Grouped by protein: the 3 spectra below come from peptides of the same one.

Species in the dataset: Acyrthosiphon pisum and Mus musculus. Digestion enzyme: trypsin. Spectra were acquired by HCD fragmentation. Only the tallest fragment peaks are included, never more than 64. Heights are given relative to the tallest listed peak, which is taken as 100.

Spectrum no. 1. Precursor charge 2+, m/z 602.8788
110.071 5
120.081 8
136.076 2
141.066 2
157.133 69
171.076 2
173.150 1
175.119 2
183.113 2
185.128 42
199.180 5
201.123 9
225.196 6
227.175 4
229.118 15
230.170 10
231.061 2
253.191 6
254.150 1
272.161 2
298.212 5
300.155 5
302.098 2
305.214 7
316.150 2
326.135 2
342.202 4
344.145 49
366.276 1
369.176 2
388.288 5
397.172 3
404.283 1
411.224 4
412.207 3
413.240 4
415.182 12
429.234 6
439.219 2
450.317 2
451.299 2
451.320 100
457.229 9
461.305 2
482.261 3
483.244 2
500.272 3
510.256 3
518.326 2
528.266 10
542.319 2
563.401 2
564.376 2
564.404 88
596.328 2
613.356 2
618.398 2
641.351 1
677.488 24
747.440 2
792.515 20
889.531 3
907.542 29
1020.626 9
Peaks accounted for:
* 451.320 = y_1
* 564.404 = y_2
* 677.488 = y_3
* 792.515 = y_4
* 907.542 = y_5
* 1020.626 = y_6
* 185.128 = b_2
* 298.212 = b_3
* 413.240 = b_4
* 528.266 = b_5
* 641.351 = b_6
* 889.531 = y_5-H2O
* 510.256 = b_5-H2O
* 157.133 = a_2
* 500.272 = a_5
* 613.356 = a_6
* 199.180 = int(IL-CO)
* 201.123 = int(LD-CO)
* 227.175 = int(IL)
* 229.118 = int(LD)
* 231.061 = int(DD)
* 342.202 = int(ILD)
* 344.145 = int(LDD)
* 457.229 = int(ILDD)
* 305.214 = cleaved tag
ID: AILDDLLK[TMTpro] (firm, 99%)

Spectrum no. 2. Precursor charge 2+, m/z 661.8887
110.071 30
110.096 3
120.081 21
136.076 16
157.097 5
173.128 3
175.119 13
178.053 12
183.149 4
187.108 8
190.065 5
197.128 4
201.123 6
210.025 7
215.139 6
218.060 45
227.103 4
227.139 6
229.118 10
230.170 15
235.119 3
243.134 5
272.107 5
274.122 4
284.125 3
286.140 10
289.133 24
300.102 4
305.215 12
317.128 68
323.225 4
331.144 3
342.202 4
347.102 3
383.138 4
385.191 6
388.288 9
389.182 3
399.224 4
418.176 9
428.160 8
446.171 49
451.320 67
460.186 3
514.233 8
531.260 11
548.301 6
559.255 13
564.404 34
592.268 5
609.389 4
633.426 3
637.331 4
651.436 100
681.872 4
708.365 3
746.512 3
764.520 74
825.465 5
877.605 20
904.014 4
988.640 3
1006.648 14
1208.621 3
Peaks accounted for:
* 451.320 = y_1
* 564.404 = y_2
* 651.436 = y_3
* 764.520 = y_4
* 877.605 = y_5
* 1006.648 = y_6
* 218.060 = b_2
* 317.128 = b_3
* 446.171 = b_4
* 559.255 = b_5
* 633.426 = y_3-H2O
* 746.512 = y_4-H2O
* 988.640 = y_6-H2O
* 428.160 = b_4-H2O
* 190.065 = a_2
* 289.133 = a_3
* 418.176 = a_4
* 531.260 = a_5
* 157.097 = int(GV)
* 173.128 = int(IS-CO)
* 201.123 = int(IS)
* 215.139 = int(EI-CO)
* 229.118 = int(VE)
* 243.134 = int(EI)
* 286.140 = int(GVE)
* 342.202 = int(VEI)
* 399.224 = int(GVEI)
* 305.215 = cleaved tag
ID: C[Carbamidomethyl]GVEIISLK[TMTpro] (firm, 99%)

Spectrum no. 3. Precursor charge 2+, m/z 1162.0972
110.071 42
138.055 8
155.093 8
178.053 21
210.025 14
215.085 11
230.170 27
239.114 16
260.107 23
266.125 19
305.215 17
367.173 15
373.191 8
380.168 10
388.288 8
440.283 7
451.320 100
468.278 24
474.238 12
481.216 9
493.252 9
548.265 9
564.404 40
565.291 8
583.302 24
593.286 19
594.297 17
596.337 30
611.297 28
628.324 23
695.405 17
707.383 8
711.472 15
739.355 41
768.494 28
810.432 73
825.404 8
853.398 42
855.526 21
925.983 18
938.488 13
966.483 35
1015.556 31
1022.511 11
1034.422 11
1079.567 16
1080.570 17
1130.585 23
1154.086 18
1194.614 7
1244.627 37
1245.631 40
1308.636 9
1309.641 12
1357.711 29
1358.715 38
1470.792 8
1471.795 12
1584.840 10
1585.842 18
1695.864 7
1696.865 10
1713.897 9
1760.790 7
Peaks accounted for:
* 451.320 = y_1
* 564.404 = y_2
* 711.472 = y_3
* 768.494 = y_4
* 855.526 = y_5
* 1015.556 = y_6
* 1130.585 = y_7
* 1244.627 = y_8
* 1357.711 = y_9
* 1470.792 = y_10
* 1584.840 = y_11
* 260.107 = b_3
* 373.191 = b_4
* 474.238 = b_5
* 611.297 = b_6
* 739.355 = b_7
* 853.398 = b_8
* 966.483 = b_9
* 1079.567 = b_10
* 1308.636 = b_12
* 1695.864 = y_12-NH3
* 593.286 = b_6-H2O
* 583.302 = a_6
* 825.404 = a_8
* 938.488 = a_9
* 239.114 = int(TH)
* 266.125 = int(HQ)
* 367.173 = int(THQ)
* 380.168 = int(HQN)
* 481.216 = int(THQN)
* 493.252 = int(HQNI)
* 110.071 = Imm-H
* 305.215 = cleaved tag
* 1080.570 = b_10 M+1
* 1245.631 = y_8 M+1
* 1309.641 = b_12 M+1
* 1358.715 = y_9 M+1
* 1471.795 = y_10 M+1
* 1585.842 = y_11 M+1
* 1696.865 = y_12-NH3 M+1
ID: GAMITHQNIINDC[Carbamidomethyl]SGFIK[TMTpro] (firm, 99%)

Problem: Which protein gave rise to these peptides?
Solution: Long-chain-fatty-acid--CoA ligase 1 (Acsl1, P41216, Mus musculus).

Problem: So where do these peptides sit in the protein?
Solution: CGVEIISLK (242-250), GAMITHQNIINDCSGFIK (286-303), AILDDLLK (634-641).

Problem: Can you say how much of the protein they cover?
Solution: Out of 699 residues, 35; that is 5%.